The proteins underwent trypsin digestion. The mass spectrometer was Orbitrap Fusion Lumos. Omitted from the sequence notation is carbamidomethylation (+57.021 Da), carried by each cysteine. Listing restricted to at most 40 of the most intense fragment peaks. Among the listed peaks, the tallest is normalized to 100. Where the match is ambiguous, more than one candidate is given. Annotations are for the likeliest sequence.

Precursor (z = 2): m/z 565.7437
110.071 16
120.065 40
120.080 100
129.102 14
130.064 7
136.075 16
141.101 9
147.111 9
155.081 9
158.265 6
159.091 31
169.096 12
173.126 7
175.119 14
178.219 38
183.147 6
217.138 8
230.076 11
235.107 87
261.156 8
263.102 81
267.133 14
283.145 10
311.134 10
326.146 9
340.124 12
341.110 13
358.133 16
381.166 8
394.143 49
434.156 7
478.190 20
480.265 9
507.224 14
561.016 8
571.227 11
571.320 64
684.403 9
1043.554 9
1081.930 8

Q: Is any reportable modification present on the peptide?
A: Modifications to report: none.

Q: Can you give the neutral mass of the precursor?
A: By the relation M = (m/z − 1.00728) × 2, M is 1129.473 Da.

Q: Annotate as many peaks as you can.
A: 120.065 = y1+, 120.080 = immonium F, 230.076 = internal GGD, 235.107 = a2+, 263.102 = b2+, 267.133 = y2+, 358.133 = internal QGGD, 394.143 = b3+, 478.190 = y5-H2O+, 507.224 = b4+

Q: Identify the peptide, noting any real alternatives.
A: DFMIQGGDFT (almost certain, 99%)

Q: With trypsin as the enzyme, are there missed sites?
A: Zero.